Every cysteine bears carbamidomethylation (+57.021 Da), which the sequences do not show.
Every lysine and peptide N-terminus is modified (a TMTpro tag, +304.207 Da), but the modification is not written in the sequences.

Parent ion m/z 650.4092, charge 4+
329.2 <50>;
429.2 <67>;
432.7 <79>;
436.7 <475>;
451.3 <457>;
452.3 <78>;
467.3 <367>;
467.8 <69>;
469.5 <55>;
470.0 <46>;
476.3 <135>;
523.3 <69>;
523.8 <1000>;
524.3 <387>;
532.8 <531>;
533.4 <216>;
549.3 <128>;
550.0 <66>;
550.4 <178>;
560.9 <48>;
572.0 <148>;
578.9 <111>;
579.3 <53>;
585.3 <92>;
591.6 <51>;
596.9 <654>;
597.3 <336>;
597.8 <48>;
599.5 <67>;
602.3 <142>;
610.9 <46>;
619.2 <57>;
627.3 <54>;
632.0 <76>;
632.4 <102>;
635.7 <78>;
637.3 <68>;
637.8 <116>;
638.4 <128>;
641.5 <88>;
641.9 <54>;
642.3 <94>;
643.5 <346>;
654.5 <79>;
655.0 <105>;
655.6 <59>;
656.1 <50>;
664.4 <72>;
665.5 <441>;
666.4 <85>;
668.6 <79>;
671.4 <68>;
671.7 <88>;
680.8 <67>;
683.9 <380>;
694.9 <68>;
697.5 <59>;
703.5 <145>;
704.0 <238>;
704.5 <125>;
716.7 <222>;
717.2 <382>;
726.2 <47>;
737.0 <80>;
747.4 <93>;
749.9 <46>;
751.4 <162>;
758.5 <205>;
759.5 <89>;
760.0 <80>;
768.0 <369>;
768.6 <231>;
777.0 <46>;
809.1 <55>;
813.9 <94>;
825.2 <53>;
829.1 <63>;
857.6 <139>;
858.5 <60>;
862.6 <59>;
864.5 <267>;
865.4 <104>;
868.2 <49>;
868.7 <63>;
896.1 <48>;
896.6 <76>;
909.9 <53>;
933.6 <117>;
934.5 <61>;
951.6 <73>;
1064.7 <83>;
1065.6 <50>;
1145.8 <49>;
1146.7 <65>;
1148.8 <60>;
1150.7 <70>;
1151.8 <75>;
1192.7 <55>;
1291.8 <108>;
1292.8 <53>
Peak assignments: 451.3 (y1 +K), 550.4 (y2 +V), 665.5 (y3 +D), 704.0 (y7^2), 768.0 (y8^2 +Q), 868.2 (y10^2 +SL), 638.4 (b3 +DFA), 751.4 (b4 +L), 864.5 (b5 +L), 951.6 (b6 +S), 476.3 (b6^2), 1064.7 (b7 +L), 532.8 (b7^2), 1192.7 (b8 +Q), 596.9 (b8^2), 1291.8 (b9 +V), 933.6 (b6-H2O), 523.8 (b7-H2O^2), 549.3 (b2-H2O or y4^2), 452.3 (y1 iso1), 666.4 (y3 iso1), 865.4 (b5 iso1), 934.5 (b6-H2O iso1), 1292.8 (b9 iso1)
Top hit: DFALLSLQVPLKDVK, probability 99%
Formula: C103[13C]21H207N21[15N]6O31
Calculated monoisotopic mass: 2597.5978 Da
Share of listed intensity explained: 40%
Cleavages seen: 10 of 14
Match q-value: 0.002
Order taken from the database: D1-A3, P10-K12

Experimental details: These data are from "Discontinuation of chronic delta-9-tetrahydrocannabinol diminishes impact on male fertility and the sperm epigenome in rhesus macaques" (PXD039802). organism=Macaca mulatta. Sample conditions: run type: fraction series; material: seminal fluid; mixed conditions: pre-THC, moderate THC, heavy THC and post-discontinuation samples plus pooled reference. Digestion: trypsin. For these measurements the instrument was Orbitrap Fusion. Fragments were measured at unit resolution, so match them within 0.5 m/z.